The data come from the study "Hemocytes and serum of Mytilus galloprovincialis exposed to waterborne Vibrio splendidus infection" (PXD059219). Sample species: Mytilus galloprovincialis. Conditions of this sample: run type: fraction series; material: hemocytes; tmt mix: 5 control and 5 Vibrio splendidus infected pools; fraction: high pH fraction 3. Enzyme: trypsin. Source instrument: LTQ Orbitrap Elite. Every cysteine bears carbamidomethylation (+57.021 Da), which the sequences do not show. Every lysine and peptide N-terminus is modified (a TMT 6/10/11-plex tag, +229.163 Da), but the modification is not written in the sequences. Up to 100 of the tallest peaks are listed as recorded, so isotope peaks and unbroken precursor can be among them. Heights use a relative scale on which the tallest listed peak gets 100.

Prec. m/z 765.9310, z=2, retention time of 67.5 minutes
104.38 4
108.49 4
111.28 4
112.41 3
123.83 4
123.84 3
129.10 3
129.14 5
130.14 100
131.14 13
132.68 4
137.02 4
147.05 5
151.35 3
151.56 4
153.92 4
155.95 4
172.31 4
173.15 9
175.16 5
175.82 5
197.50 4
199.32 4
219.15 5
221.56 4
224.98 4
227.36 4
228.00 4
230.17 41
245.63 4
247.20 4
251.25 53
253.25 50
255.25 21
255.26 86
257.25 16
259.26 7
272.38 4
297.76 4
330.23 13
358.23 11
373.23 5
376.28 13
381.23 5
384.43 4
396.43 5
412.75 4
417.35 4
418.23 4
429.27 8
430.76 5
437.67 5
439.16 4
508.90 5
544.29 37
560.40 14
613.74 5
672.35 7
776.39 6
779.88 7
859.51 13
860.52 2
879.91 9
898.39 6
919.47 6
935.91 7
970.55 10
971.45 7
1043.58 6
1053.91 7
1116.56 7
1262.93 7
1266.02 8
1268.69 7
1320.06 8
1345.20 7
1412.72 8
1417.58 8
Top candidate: QADQPSDAIK
Match probability: 0.98
Formula: C60[13C]8H113N15[15N]2O22
Share of listed intensity explained: 36%
Species: Mytilus galloprovincialis
Annotation: 129.14 reporter, 130.14 reporter, 131.14 reporter, 230.17 intact tag, 330.23 a1, 358.23 b1, 376.28 y1, 429.27 b2, 544.29 b3, 560.40 y3, 672.35 b4, 859.51 y6, 860.52 y6 M+1, 970.55 y7-NH3, 971.45 b7